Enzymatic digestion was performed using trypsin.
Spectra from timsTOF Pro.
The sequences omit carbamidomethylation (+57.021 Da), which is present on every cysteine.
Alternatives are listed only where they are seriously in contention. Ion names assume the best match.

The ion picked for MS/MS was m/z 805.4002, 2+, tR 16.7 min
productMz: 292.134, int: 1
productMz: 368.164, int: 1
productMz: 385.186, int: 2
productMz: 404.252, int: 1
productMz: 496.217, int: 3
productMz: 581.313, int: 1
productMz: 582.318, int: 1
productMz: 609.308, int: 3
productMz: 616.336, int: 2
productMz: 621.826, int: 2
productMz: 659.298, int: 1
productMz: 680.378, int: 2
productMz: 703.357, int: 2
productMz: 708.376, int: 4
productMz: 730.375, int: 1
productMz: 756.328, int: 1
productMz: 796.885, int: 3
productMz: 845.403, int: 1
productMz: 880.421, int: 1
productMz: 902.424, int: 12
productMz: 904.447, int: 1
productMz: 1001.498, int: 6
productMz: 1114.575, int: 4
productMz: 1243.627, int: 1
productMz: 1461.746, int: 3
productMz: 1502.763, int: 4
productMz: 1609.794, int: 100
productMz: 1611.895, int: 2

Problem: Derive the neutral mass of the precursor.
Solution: 1608.786 Da. Working: subtract the proton mass 1.00728 from the m/z, then multiply by 2.

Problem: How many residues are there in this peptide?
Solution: 14 residues in total.

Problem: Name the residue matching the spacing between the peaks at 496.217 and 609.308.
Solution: The gap is 113.091, which matches leucine or isoleucine (L/I), residue mass 113.084.

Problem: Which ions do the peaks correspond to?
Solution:
m/z 1609.794: prec+
m/z 902.424: y8+
m/z 1001.498: y9+
m/z 708.376: b6+
m/z 1114.575: y10+
m/z 496.217: b4+
m/z 609.308: b5+
m/z 796.885: prec-NH3++
m/z 616.336: y5+
m/z 703.357: y12++
m/z 621.826: y11++
m/z 680.378: a6+
m/z 404.252: y3+
m/z 730.375: y6+
m/z 845.403: y7+
m/z 880.421: b8+
m/z 581.313: a5+
m/z 368.164: b3+

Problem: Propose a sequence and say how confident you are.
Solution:
1. FGYQLVGDNPDKEK (prob. 99%)

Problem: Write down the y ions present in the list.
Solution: y3, y5, y6, y7, y8, y9, y10, y11 and y12.

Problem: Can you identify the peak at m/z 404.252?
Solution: m/z 404.252, ion y3+, the last 3 residues (KEK), charge 1+.

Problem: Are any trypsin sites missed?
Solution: Yes; the enzyme missed 1, after K12.

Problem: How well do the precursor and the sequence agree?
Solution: Error in ppm: +4.6 (calculated m/z 805.3965).